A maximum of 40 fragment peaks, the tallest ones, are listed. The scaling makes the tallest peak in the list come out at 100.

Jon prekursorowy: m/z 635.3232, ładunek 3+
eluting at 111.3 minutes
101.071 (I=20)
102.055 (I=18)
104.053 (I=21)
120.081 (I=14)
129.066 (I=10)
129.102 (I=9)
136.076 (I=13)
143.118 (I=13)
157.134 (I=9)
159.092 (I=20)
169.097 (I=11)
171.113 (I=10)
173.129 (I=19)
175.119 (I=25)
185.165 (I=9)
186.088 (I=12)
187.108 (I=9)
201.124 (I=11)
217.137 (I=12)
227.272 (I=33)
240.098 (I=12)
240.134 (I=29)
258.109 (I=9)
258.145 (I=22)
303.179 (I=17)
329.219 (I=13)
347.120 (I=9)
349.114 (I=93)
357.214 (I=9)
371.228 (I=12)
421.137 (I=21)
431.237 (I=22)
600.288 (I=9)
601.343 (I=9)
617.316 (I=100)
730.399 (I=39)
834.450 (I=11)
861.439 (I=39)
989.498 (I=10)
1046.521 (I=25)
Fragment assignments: 175.119 (y1 +R) | 303.179 (y2 +Q) | 431.237 (y3 +Q) | 617.316 (y4 +W) | 730.399 (y5 +I) | 861.439 (y6 +M) | 989.498 (y7 +Q) | 1046.521 (y8 +G) | 187.108 (b2 +VS) | 258.145 (b3 +A) | 357.214 (b4 +V) | 601.343 (b6 +LM) | 600.288 (y4-NH3) | 169.097 (b2-H2O) | 240.134 (b3-H2O) | 329.219 (a4) | 143.118 (int. AV-CO) | 171.113 (int. AV) | 186.088 (int. QG) | 240.098 (int. EQ-H2O) | 258.109 (int. EQ) | 371.228 (int. SAVL) | 101.071 (imm(Q)) | 102.055 (imm(E)) | 104.053 (imm(M)) | 159.092 (imm(W))
Plausible peptides: {"VSAVLMEQGQMIWQQR": 0.99}
PTMs: none | Precursor error: +1.8 ppm | Share of listed intensity explained: 66% | Bond coverage: 12 of 15 | Order not fixed by the main ion series: V1-S2, L5-M6, E7-Q8

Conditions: Protease used: trypsin. Which fragmentation method? HCD.